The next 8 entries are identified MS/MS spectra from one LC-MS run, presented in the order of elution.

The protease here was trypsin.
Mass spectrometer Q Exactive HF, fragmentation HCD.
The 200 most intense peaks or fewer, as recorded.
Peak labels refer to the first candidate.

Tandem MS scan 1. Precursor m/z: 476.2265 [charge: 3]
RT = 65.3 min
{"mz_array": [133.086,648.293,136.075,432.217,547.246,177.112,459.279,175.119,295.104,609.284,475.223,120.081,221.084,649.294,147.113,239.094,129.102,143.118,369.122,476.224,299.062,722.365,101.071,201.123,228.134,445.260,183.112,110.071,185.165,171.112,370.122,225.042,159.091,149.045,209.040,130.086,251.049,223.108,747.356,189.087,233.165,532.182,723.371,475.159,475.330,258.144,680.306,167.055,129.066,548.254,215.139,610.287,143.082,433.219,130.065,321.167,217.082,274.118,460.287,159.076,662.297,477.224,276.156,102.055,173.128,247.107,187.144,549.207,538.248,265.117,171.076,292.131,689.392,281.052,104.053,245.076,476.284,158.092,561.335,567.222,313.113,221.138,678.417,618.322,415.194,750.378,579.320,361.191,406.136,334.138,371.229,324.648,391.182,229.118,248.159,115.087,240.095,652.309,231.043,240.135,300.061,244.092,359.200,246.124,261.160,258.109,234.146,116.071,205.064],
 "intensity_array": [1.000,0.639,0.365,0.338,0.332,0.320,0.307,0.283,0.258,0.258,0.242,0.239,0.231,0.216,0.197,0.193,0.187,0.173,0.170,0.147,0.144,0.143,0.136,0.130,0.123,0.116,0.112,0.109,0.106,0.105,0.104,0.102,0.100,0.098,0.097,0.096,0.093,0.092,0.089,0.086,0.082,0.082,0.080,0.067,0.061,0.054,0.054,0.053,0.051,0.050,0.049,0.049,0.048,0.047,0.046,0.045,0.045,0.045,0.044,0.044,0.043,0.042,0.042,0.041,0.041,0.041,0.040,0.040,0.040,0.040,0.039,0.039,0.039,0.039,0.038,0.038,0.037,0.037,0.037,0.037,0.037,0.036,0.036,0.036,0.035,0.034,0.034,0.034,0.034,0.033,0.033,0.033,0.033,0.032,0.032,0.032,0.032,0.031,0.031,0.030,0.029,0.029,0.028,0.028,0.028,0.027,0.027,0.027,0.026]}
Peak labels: y5 at 648.293; Imm-Y at 136.075; y3 at 432.217; y4 at 547.246; y1 at 175.119; y5 13C at 649.294; parent³⁺ at 476.224; a1 at 101.071; y6 at 747.356; int. SGL at 258.144; b6 at 680.306; y4 13C at 548.254; y3 13C at 433.219; b2-H2O at 274.118; b6-H2O at 662.297; Imm-E at 102.055; b5-H2O at 549.207; y4-H2O²⁺ at 265.117; b2 at 292.131; Imm-M at 104.053; y1-NH3 at 158.092; b5 at 567.222; y3-NH3 at 415.194; b3-NH3 at 406.136; int. GLVT at 371.229; y5²⁺ at 324.648; a6 at 652.309; int. SGL-H2O at 240.135
Proposed sequence: QYMSGLVTDQER - near certain
Residues whose order the peaks leave open: Q1-Y2, M3-G5, Q10-E11

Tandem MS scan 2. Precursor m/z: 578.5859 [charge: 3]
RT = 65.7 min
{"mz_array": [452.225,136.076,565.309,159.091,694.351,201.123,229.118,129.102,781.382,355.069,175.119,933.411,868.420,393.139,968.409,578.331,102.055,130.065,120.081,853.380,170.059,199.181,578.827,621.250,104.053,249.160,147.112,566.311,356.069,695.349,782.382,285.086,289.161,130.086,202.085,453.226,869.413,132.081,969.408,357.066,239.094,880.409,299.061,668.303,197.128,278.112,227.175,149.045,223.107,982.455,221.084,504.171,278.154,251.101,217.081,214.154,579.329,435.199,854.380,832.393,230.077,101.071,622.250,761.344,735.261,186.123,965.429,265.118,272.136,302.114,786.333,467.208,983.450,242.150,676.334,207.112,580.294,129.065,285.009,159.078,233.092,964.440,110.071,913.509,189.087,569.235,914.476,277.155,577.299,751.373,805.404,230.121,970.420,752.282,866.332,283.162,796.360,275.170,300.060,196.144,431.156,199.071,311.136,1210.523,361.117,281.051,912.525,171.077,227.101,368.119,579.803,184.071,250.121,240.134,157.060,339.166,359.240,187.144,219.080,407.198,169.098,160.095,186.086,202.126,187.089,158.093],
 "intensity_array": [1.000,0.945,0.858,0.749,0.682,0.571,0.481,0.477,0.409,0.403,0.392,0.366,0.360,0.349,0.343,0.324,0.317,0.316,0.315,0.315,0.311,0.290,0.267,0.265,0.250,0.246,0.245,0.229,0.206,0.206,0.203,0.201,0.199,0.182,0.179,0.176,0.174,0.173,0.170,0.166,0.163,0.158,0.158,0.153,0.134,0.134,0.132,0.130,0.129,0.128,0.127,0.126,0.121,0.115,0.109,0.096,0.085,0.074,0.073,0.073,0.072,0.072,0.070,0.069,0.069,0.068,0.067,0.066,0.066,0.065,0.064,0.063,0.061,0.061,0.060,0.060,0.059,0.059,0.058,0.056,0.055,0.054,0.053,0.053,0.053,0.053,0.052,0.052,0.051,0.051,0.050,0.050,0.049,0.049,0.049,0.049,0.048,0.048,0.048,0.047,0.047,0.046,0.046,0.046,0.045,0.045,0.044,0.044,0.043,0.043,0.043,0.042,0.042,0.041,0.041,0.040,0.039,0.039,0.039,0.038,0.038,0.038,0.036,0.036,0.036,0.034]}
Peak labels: y3 at 452.225; Imm-Y at 136.076; y4 at 565.309; y5 at 694.351; a2 at 201.123; b2 at 229.118; y6 at 781.382; y1 at 175.119; y7 at 868.420; int. YND at 393.139; Imm-E at 102.055; b5 at 621.250; Imm-M at 104.053; int. LY-CO at 249.160; y4 13C at 566.311; y5 13C at 695.349; y6 13C at 782.382; y2 at 289.161; y3 13C at 453.226; int. YN at 278.112; y8 at 982.455; int. SE at 217.081; y3-NH3 at 435.199; int. ND at 230.077; b5 13C at 622.250; b6-NH3 at 735.261; y8-NH3 at 965.429; y2-NH3 at 272.136; y8 13C at 983.450; y5-H2O at 676.334; y8-H2O at 964.440; int. SE-CO at 189.087; int. LY at 277.155; b2 13C at 230.121; b7 at 866.332; int. SE-H2O at 199.071; y10-H2O at 1210.523; int. NDM at 361.117; y5-NH3²⁺ at 339.166; a2 13C at 202.126; y1-NH3 at 158.093
Proposed sequence: VEYNDMNSSELYNR - near certain
Residues whose order the peaks leave open: V1-E2, Y3-D5

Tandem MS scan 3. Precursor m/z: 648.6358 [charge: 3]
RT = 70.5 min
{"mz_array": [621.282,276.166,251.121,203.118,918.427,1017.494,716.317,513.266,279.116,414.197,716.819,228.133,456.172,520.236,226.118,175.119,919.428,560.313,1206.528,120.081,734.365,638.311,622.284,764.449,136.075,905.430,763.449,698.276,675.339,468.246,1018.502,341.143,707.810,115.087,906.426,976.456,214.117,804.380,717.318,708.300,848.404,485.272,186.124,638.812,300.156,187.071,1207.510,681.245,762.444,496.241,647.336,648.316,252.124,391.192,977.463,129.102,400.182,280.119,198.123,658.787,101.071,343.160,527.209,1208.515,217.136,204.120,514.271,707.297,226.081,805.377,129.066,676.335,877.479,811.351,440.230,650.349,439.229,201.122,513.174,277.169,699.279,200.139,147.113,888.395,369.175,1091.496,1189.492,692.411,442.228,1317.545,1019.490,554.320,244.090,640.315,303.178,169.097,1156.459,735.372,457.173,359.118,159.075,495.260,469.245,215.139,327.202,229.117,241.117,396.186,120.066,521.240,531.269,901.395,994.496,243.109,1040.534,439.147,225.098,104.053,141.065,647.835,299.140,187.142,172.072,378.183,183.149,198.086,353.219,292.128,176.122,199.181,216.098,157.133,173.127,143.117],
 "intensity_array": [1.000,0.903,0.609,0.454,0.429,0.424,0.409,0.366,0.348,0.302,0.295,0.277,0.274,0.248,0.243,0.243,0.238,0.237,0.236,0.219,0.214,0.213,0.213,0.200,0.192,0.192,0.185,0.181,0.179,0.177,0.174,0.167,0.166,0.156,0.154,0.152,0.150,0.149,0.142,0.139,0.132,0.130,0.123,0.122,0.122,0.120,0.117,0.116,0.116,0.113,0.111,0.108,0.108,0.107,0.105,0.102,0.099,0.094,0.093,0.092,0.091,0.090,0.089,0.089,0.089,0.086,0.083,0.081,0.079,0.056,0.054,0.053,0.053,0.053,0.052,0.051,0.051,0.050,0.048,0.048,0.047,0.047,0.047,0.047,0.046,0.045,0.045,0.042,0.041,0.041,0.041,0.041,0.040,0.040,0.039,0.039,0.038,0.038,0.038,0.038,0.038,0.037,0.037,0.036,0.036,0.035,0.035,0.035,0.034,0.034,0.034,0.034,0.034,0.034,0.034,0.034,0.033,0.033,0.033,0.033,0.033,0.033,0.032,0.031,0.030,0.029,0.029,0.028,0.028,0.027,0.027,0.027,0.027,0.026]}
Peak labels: y5 at 621.282; y2 at 276.166; y13²⁺ at 716.317; b5 at 513.266; b4 at 414.197; y13²⁺ 13C at 716.819; int. PQDD at 456.172; y4 at 520.236; y1 at 175.119; y11 at 1206.528; y6 at 734.365; y5 13C at 622.284; y8 at 905.430; int. PQD at 341.143; y13-NH3²⁺ at 707.810; y8 13C at 906.426; y13²⁺ 13C2 at 717.318; y7 at 848.404; a5 at 485.272; b3 at 300.156; b2 at 187.071; b5-NH3 at 496.241; y3 at 391.192; y12-H2O²⁺ at 658.787; Imm-Q at 101.071; int. DLN at 343.160; int. PQDDA at 527.209; b5 13C at 514.271; int. NVPQ at 439.229; y2 13C at 277.169; y8-NH3 at 888.395; y10 at 1091.496; y11-NH3 at 1189.492; int. DLNV at 442.228; y12-NH3 at 1317.545; int. DAG at 244.090; y6 13C at 735.372; int. PQDD 13C at 457.173; int. QDD at 359.118; a2 at 159.075; b5-H2O at 495.260; int. LNV at 327.202; b4-H2O at 396.186; y4 13C at 521.240; int. AGN at 243.109; y1 13C at 176.122
Proposed sequence: ADLNVPQDDAGNITEDTR - near certain
Residues whose order the peaks leave open: A1-D2, P6-Q7, D9-A10

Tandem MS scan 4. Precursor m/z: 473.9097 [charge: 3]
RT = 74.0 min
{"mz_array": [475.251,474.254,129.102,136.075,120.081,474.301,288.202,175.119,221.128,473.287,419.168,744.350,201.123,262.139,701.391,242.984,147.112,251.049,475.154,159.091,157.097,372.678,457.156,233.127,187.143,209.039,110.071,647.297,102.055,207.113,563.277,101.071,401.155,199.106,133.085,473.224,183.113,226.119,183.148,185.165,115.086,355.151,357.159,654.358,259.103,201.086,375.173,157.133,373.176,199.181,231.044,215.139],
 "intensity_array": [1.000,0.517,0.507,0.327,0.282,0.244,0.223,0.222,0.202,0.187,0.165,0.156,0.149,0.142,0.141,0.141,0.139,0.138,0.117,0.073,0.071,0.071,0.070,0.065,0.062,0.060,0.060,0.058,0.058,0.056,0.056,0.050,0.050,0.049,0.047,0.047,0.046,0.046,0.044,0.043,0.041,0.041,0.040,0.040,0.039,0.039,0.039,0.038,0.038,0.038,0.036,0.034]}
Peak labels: Imm-F at 120.081; y2 at 288.202; y1 at 175.119; y6 at 744.350; y6²⁺ at 372.678; int. PEDD at 457.156; y5 at 647.297; Imm-E at 102.055; b5 at 563.277; y6²⁺ 13C at 373.176
Proposed sequence: KFATDIPEDDLR - very likely
Residues whose order the peaks leave open: K1-D5, E8-D10

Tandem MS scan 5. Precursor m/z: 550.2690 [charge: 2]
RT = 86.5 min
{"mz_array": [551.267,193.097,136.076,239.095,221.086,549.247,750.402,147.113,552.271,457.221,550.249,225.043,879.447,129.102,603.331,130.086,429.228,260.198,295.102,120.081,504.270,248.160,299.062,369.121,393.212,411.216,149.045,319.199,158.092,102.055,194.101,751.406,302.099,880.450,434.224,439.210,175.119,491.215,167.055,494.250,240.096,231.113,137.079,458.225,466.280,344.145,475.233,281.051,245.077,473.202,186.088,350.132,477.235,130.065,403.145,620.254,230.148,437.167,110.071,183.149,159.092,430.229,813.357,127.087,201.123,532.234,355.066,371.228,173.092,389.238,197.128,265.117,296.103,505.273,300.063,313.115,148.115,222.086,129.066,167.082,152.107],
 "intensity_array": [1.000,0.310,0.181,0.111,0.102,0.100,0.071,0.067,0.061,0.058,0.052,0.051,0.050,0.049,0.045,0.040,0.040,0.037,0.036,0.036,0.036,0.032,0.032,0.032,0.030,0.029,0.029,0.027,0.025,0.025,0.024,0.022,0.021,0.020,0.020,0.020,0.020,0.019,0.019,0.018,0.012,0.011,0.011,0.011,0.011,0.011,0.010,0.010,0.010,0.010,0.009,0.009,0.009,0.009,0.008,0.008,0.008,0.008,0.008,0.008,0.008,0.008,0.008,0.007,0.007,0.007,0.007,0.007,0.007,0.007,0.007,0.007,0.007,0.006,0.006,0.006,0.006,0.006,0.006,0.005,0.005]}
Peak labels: a2 at 193.097; Imm-Y at 136.076; y6 at 750.402; y1 at 147.113; y7 at 879.447; y1-H2O at 129.102; y5 at 603.331; y1-NH3 at 130.086; y2 at 260.198; Imm-F at 120.081; y4 at 504.270; Imm-E at 102.055; a2 13C at 194.101; y6 13C at 751.406; y7 13C at 880.450; int. EFVD at 491.215; Imm-Y 13C at 137.079; int. VDE at 344.145; int. DE at 245.077; b3 at 350.132; y3-H2O at 371.228; y3 at 389.238; y4 13C at 505.273; y1 13C at 148.115
Proposed sequence: GYEFVDEIK - near certain
Residues whose order the peaks leave open: G1-Y2

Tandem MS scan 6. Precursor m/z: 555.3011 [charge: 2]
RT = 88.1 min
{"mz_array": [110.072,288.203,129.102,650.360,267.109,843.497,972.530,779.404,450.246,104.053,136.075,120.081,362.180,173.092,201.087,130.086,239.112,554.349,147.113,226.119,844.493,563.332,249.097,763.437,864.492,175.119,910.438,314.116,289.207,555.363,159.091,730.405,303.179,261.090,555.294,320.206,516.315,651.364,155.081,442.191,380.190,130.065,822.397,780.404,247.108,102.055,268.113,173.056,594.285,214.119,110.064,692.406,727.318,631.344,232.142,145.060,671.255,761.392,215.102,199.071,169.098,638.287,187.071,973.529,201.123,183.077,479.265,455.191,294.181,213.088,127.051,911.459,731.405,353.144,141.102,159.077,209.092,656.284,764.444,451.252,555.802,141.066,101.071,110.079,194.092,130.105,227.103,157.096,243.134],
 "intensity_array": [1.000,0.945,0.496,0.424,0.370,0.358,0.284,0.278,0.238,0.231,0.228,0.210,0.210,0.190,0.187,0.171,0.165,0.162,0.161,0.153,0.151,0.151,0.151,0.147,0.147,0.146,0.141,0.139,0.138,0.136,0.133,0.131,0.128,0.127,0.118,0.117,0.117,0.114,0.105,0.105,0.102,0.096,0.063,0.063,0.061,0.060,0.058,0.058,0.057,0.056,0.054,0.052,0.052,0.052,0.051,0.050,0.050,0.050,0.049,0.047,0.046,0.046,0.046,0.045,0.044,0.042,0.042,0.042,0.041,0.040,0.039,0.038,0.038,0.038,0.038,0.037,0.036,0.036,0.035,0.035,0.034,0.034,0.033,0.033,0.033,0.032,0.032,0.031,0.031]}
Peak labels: Imm-H at 110.072; y2 at 288.203; b2 at 267.109; y7 at 843.497; y8 at 972.530; b3-H2O at 362.180; a2 at 239.112; b2-H2O at 249.097; y1 at 175.119; y2 13C at 289.207; y6 at 730.405; y4 at 516.315; b3 at 380.190; b7 at 822.397; Imm-E at 102.055; b2 13C at 268.113; b5 at 594.285; y5 at 631.344; int. VD at 215.102; y8 13C at 973.529; b4 at 479.265; y6 13C at 731.405; int. EI at 243.134
Proposed sequence: HEIVDLDLR - near certain
Residues whose order the peaks leave open: L6-D7

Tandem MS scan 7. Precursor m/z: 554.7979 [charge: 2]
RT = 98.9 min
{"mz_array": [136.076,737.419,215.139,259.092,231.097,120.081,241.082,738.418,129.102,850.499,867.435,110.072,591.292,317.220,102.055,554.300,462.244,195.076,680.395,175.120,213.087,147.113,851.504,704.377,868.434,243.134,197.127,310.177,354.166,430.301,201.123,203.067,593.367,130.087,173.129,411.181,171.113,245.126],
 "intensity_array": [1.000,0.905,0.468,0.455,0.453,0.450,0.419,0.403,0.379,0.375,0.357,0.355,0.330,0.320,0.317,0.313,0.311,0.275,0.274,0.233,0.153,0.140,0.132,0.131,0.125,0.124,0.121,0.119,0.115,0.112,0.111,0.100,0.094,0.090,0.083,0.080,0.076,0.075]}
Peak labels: Imm-Y at 136.076; y7 at 737.419; int. EL-CO at 215.139; b2 at 259.092; a2 at 231.097; b2-H2O at 241.082; y7 13C at 738.418; y1-H2O at 129.102; y8 at 850.499; y3 at 317.220; a1 at 102.055; y6 at 680.395; y1 at 147.113; y8 13C at 851.504; int. EL at 243.134; b3-H2O at 354.166; y4 at 430.301; y5 at 593.367; y1-NH3 at 130.087; b4-H2O at 411.181; int. LG at 171.113
Proposed sequence: EELGSYLGLK - near certain
Residues whose order the peaks leave open: G8-L9

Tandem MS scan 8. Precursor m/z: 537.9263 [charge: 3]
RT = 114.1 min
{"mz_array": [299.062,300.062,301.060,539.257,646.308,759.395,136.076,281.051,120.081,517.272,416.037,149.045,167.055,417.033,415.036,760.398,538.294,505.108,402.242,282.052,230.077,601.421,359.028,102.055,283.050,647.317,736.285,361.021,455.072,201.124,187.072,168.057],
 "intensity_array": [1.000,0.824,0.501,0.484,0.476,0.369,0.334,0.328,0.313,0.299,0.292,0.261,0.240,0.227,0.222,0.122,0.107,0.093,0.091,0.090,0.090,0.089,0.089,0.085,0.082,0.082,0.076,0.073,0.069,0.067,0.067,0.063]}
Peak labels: y5 at 646.308; y6 at 759.395; Imm-Y at 136.076; Imm-F at 120.081; y4 at 517.272; y6 13C at 760.398; y3 at 402.242; Imm-E at 102.055; y5 13C at 647.317; b7-H2O at 736.285
Proposed sequence: AGEGEFYVLEDNLR - very likely
Residues whose order the peaks leave open: A1-V8, N12-R14